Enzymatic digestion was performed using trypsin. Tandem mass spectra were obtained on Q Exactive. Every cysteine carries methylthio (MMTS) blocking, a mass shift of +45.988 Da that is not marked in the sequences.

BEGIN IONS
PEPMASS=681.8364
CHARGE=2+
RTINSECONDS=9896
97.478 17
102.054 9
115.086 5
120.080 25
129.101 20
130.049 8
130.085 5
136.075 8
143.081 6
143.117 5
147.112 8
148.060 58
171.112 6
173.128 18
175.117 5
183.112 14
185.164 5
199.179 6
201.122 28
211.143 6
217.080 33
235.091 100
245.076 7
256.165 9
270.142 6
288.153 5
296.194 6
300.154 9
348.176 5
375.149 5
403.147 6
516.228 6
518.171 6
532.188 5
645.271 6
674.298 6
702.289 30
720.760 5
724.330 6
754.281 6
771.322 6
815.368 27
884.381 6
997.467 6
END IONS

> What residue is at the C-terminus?
E, glutamate.

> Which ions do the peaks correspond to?
148.06  y1 +E
235.09  y2 +S
348.18  y3 +L
171.11  b2 +IG
516.23  b5 +PCV
702.29  b7 +DA
815.37  b8 +L
130.05  y1-H2O
217.08  y2-H2O
997.47  b10-H2O
143.12  a2
674.30  a7
173.13  internal LS-CO
183.11  internal LS-H2O
201.12  internal LS
270.14  internal SLS-H2O
288.15  internal SLS
300.15  internal DAL
403.15  internal GPCV
532.19  internal PCVDA
645.27  internal PCVDAL
102.05  immonium E

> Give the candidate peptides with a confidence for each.
IGPCVDALLSLSE, probability 0.99

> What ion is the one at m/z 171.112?
m/z 171.112 is labelled b2, which refers to the first 2 residues (IG), charge 1+.